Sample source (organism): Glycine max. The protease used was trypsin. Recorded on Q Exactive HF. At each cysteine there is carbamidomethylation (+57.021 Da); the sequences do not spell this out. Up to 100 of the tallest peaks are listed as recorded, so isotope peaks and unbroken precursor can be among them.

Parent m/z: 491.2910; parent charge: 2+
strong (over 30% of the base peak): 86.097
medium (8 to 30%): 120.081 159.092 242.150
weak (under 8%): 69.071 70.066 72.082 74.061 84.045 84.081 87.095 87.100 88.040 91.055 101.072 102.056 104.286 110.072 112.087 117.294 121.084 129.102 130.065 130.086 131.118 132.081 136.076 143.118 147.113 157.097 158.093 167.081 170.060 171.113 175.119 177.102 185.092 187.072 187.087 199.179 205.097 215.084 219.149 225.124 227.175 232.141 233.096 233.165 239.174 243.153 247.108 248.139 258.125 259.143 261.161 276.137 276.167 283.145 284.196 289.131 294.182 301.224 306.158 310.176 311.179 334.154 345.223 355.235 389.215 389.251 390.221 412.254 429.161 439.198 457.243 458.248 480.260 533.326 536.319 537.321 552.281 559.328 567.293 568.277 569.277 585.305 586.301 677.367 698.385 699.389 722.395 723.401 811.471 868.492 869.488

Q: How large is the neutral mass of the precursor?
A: The value is 980.567 Da, the product of (m/z − 1.00728) and 2.

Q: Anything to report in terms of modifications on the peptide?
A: No, nothing to report.

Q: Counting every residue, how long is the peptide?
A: Length: 8 residues.

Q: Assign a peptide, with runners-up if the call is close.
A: LGILQFYK, probability 0.99

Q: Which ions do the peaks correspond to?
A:
m/z 84.045: imm Q-NH3
m/z 84.081: imm K-NH3
m/z 86.097: imm L/I
m/z 87.100: imm L/I iso1
m/z 101.072: imm Q
m/z 120.081: imm F
m/z 121.084: imm F iso1
m/z 129.102: y1-H2O
m/z 130.086: y1-NH3
m/z 136.076: imm Y
m/z 143.118: a2
m/z 147.113: y1
m/z 171.113: b2
m/z 199.179: int(IL-CO)
m/z 227.175: int(IL)
m/z 242.150: int(LQ)
m/z 243.153: int(LQ) iso1
m/z 284.196: b3
m/z 310.176: y2
m/z 311.179: y2 iso1
m/z 355.235: int(ILQ)
m/z 389.215: int(LQF)
m/z 390.221: int(LQF) iso1
m/z 412.254: int(GILQ)
m/z 439.198: int(QFY)
m/z 457.243: y3
m/z 458.248: y3 iso1
m/z 552.281: int(LQFY)
m/z 567.293: y4-H2O
m/z 568.277: y4-NH3
m/z 569.277: y4-NH3 iso1
m/z 585.305: y4
m/z 698.385: y5
m/z 699.389: y5 iso1
m/z 811.471: y6
m/z 868.492: y7
m/z 869.488: y7 iso1

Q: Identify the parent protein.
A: Ubiquitin-like domain-containing protein (LOC100527579, C6T4R9), residues 100 to 107.

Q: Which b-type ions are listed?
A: b2 and b3.

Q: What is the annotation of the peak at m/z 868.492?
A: m/z 868.492 = y7; the last 7 residues (GILQFYK), charge 1+.